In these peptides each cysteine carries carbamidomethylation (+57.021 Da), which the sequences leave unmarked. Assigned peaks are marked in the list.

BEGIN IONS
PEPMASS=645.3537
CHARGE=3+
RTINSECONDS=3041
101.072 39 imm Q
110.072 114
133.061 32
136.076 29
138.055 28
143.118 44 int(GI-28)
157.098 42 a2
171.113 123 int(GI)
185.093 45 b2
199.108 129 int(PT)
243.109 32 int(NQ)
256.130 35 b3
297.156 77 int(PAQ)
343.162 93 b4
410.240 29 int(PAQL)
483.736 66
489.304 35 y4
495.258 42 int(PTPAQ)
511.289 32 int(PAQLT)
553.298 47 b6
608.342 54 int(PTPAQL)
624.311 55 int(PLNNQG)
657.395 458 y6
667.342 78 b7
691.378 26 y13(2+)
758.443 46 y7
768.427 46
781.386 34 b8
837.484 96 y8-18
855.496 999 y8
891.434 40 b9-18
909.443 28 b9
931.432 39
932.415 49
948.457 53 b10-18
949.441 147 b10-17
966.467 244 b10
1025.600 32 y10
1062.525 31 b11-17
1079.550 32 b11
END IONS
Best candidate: SPASPLNNQGIPTPAQLTK
Match confidence: near certain
Theoretical neutral mass: 1933.0269 Da
Precursor neutral mass: 1933.039 Da

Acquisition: The sample is from Homo sapiens. The sample: strain: U2OS; material: cells; method: Q Exactive HF; fraction: F3. Proteins were subjected to digestion with trypsin. The spectra were recorded with HCD fragmentation.